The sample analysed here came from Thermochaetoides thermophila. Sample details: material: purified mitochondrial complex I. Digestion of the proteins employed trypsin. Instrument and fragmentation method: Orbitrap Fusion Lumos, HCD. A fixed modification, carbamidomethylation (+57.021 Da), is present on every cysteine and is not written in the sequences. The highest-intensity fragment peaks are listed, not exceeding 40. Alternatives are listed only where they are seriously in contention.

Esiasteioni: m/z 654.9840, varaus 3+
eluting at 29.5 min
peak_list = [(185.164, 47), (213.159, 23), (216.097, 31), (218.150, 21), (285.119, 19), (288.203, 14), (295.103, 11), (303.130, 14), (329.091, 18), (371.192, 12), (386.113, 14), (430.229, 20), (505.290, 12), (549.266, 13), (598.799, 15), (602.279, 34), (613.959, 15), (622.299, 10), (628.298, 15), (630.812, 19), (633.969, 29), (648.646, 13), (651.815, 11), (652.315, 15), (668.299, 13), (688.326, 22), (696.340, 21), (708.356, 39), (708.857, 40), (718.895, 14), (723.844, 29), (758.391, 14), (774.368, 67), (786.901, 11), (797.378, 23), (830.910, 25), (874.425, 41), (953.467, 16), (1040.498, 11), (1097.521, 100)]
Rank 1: TNSLTADTQAARDAEEAAK, 90%
Formula: C78H131N25O34 | Theoretical neutral mass: 1961.9290 Da | Share of listed intensity explained: 32% | Bond coverage: 7 of 18 | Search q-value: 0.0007
Fragment ions: {"218.150": "y2 +AK", "630.812": "y12²⁺", "688.326": "y13²⁺ +D", "723.844": "y14²⁺ +A", "774.368": "y15²⁺ +T", "830.910": "y16²⁺ +L", "874.425": "y17²⁺ +S", "216.097": "b2 +TN", "303.130": "b3 +S", "622.299": "y12-NH3²⁺", "285.119": "b3-H2O"}